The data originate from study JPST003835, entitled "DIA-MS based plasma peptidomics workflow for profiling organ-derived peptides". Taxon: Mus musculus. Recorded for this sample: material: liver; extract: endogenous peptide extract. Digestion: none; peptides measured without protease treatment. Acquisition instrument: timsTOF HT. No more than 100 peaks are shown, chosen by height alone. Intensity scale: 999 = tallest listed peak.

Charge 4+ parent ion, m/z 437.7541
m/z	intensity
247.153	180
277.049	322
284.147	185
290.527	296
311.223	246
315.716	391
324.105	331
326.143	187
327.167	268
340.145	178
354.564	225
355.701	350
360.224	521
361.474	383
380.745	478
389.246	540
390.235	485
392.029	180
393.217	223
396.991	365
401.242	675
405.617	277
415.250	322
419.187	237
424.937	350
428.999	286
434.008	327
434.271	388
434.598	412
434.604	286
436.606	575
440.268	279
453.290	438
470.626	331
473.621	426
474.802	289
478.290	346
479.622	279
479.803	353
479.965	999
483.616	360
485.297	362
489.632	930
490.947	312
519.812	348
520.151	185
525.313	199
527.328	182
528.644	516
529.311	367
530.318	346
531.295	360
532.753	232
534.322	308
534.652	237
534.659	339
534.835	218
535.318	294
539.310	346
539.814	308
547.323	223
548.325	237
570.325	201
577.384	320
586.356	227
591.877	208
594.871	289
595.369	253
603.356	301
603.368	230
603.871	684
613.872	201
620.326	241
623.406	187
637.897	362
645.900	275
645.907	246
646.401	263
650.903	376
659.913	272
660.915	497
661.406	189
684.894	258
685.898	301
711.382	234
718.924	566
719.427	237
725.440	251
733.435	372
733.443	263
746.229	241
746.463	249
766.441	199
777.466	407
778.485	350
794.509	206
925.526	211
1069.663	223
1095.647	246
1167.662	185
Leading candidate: HLRKLEKDGKIFYT
Est. probability: 90%
Mods: none
Calculated mass: 1746.9781 Da
Error: +5.3 ppm
Backbone bonds with an ion: 6 of 13
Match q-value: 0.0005
Source protein: Endoribonuclease LACTB2 (Lactb2, Q99KR3)
Organism: Mus musculus
Measured neutral mass: 1746.987 Da
Residues the ladder does not order: H1-E6, D8-G9, Y13-T14
Peak identities:
315.716 → b5-H2O++
355.701 → y6-H2O++
389.246 → b6++
440.268 → b11+++
453.290 → b7++
539.310 → b9++
539.814 → b9++ isotope
603.356 → b10++
650.903 → b11-H2O++
659.913 → b11++
711.382 → y6-NH3
733.435 → b12++
777.466 → b6